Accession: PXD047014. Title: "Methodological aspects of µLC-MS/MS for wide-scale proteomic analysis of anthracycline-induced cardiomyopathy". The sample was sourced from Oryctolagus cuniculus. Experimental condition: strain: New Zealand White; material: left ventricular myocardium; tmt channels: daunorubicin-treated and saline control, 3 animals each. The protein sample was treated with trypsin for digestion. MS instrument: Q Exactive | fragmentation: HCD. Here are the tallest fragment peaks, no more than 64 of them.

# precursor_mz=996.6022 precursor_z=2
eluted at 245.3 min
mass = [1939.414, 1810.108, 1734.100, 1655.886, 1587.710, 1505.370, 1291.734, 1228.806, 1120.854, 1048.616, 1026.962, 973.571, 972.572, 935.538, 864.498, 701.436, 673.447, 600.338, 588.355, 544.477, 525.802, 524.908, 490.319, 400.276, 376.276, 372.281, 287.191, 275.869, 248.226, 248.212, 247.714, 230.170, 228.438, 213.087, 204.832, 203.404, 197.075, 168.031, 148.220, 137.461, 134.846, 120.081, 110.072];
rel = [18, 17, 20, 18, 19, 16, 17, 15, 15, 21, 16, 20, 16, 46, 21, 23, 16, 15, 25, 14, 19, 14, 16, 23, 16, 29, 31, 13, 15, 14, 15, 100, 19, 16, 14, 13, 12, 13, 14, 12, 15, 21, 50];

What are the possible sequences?
1. [TMT6plex]-GLTSLYALILNNNK[TMT6plex], 0.99

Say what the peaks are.
376.276 = y1, 490.319 = y2, 1291.734 = y9, 287.191 = b1, 400.276 = b2, 588.355 = b4, 701.436 = b5, 864.498 = b6, 935.538 = b7, 1048.616 = b8, 372.281 = a2, 673.447 = a5, 230.170 = cleaved tag